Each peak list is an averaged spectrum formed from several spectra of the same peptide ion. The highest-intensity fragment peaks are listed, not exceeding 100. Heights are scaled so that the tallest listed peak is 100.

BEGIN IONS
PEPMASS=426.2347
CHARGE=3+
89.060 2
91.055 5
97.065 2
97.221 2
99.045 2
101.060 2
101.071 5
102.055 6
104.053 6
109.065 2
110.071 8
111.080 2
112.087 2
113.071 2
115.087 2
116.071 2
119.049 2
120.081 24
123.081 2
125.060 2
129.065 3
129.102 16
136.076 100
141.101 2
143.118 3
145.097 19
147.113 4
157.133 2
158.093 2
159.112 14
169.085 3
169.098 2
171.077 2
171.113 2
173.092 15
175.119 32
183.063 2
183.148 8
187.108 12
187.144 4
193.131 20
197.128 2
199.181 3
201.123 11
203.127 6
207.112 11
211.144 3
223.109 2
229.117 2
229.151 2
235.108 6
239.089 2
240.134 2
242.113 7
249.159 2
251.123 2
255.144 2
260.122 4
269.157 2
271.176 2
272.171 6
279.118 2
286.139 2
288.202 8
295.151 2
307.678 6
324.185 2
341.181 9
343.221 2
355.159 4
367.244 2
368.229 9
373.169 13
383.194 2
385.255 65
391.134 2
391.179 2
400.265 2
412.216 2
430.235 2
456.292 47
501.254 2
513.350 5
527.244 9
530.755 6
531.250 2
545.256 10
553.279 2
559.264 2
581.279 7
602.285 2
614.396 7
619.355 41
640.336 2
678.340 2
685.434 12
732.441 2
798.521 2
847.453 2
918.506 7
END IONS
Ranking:
* TASVADIYAPIR - confident, 99%
PTMs: none
Chemical formula: C57H93N15O18
Theoretical neutral mass: 1275.6823 Da
Share of listed intensity explained: 69%
Protein match: Formate dehydrogenase, nitrate-inducible, major subunit (fdnG, P24183)
Location: 265-276
Order not shown by the fragments: T1-A2, A5-D6
Identified fragments:
- 175.119: y1
- 288.202: y2
- 385.255: y3
- 193.131: y3^2
- 456.292: y4
- 619.355: y5
- 732.441: y6
- 918.506: y8
- 173.092: b2
- 260.122: b3
- 545.256: b6
- 158.093: y1-NH3
- 271.176: y2-NH3
- 367.244: y3-H2O
- 368.229: y3-NH3
- 242.113: b3-H2O
- 341.181: b4-H2O
- 412.216: b5-H2O
- 527.244: b6-H2O
- 145.097: a2
- 141.101: AP-CO internal
- 143.118: VA-CO internal
- 159.112: SV-CO internal
- 169.098: AP internal
- 171.113: VA internal
- 183.148: PI-CO internal
- 187.108: SV internal
- 201.123: DI-CO internal
- 207.112: YA-CO internal
- 211.144: PI internal
- 229.117: DI internal
- 235.108: YA internal
- 286.139: VAD internal
- 373.169: SVAD internal
- 112.087: R-NH3 immonium
- 136.076: Y immonium

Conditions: The sample originates from Escherichia coli. Peptide fragmentation: HCD.